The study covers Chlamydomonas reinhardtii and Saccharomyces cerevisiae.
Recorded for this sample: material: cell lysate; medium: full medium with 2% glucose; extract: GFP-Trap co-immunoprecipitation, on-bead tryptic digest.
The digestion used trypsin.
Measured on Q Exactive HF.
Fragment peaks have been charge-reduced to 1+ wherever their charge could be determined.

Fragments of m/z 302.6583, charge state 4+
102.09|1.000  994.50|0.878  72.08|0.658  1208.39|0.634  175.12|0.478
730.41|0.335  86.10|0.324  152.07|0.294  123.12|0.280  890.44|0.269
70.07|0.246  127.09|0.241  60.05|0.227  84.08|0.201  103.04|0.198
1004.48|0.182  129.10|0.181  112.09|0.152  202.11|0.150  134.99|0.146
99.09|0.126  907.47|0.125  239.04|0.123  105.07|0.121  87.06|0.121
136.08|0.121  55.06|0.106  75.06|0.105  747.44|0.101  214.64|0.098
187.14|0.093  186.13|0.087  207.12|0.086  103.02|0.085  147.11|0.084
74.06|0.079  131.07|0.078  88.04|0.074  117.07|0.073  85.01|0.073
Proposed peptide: NVSC[+57.0215]YRPRR
Certainty: 99%
Formula: C49H82N20O14S
Precursor mass error: +0.1 ppm
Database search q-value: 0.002
From protein: Small ribosomal subunit protein eS6A (RPS6A, P0CX37)
Protein positions: 80-88
Taxon: Saccharomyces cerevisiae
Precursor neutral mass: 1206.604 Da
Order taken from the database: N1-V2, Y5-R6, P7-R8
Peak labels: 60.05 [immonium S], 70.07 [immonium P], 72.08 [immonium V], 87.06 [a1], 112.09 [immonium R-NH3], 136.08 [immonium Y], 175.12 [y1], 186.13 [a2], 214.64 [y3++], 730.41 [y5-NH3], 747.44 [y5], 890.44 [y6-NH3], 907.47 [y6], 994.50 [y7]